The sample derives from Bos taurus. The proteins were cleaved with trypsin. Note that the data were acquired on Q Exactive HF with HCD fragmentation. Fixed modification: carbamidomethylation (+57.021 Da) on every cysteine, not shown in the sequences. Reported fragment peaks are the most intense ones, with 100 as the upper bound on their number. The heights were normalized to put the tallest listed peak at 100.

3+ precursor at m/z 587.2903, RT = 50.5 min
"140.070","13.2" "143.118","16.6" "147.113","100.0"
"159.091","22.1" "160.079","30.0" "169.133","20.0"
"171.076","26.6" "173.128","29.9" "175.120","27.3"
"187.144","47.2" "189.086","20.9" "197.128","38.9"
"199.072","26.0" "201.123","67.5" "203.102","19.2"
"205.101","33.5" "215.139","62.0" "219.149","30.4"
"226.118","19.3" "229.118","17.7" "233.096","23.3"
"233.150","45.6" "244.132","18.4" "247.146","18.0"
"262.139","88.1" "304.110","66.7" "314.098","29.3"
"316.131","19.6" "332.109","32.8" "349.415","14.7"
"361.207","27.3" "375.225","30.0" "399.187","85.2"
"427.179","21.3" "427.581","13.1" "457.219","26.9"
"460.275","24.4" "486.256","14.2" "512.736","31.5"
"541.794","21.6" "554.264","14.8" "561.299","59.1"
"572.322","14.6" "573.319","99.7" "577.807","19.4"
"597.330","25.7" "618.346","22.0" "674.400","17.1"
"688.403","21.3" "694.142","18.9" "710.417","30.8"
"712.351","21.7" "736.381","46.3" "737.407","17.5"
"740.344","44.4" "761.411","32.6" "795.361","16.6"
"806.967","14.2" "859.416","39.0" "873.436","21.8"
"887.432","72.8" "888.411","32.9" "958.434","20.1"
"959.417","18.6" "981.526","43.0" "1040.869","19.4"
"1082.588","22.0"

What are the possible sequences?
ARGDGPWFHYPTIDK
Reliability: 0.99

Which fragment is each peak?
147.113 y1+; 159.091 imm W; 244.132 y2-H2O+; 262.139 y2+; 375.225 y3+; 457.219 b5+; 512.736 b9++; 554.264 b6+; 573.319 y5+; 712.351 a7+; 736.381 y6+; 740.344 b7+; 859.416 a8+; 873.436 y7+; 887.432 b8+
Apparently also in the isolation window: ESDIMTTNGVIHVVDK/3 at m/z 586.63, with 332.109 b3+; 361.207 y3+; 460.275 y4+; 597.330 y5+; 710.417 y6+